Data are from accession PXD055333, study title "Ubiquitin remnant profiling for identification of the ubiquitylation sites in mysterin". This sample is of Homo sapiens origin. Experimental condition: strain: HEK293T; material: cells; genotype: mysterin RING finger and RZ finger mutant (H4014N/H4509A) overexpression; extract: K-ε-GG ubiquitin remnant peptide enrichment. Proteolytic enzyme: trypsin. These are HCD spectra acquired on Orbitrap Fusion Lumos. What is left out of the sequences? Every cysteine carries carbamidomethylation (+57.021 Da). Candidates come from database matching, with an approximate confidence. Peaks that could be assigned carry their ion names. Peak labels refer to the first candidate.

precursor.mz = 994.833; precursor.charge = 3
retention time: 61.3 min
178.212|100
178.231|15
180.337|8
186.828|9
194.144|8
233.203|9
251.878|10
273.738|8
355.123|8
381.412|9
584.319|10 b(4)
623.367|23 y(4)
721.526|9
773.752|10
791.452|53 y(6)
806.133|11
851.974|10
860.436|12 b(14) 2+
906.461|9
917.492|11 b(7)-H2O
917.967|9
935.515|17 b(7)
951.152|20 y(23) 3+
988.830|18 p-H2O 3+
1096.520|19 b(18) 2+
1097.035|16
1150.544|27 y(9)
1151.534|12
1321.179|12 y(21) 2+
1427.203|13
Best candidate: MPLK(gg)TLHPLLEDGCIEDDPAPHK(gg)K [25%]